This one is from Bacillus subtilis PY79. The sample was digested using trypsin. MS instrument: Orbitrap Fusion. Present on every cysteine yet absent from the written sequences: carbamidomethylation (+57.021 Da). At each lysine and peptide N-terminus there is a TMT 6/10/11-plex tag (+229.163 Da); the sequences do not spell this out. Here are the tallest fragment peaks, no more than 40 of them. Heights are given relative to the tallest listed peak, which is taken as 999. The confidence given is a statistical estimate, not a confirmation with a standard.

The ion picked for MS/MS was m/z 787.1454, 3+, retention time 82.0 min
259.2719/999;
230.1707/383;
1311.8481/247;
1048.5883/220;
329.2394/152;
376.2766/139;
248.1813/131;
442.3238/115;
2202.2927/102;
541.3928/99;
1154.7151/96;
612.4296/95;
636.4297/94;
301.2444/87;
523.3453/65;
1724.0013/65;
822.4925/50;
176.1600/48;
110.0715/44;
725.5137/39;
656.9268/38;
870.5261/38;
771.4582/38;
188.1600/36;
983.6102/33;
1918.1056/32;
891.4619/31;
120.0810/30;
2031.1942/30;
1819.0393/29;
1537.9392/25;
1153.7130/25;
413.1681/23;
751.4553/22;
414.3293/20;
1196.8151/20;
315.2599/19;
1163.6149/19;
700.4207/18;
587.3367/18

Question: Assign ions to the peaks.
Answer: 230.17 (tag ion) | 1311.85 (b8) | 1048.59 (y7) | 329.24 (b1) | 376.28 (y1) | 442.32 (b2) | 541.39 (b3) | 612.43 (b4) | 636.43 (y3) | 301.24 (a1) | 523.35 (y2) | 1724.00 (b12) | 822.49 (y5) | 725.51 (b5) | 1918.11 (y13) | 120.08 (imm(F)) | 2031.19 (y14) | 1819.04 (y12) | 1537.94 (b10) | 413.17 (int DPEA) | 751.46 (y4) | 414.33 (a2) | 1196.82 (b7) | 1163.61 (y8) | 700.42 (int INKD) | 587.34 (int NKD)

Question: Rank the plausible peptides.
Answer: VIVAINKDPEADIFK, 0.99

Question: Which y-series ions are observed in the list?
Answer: y1, y2, y3, y4, y5, y7, y8, y12, y13 and y14.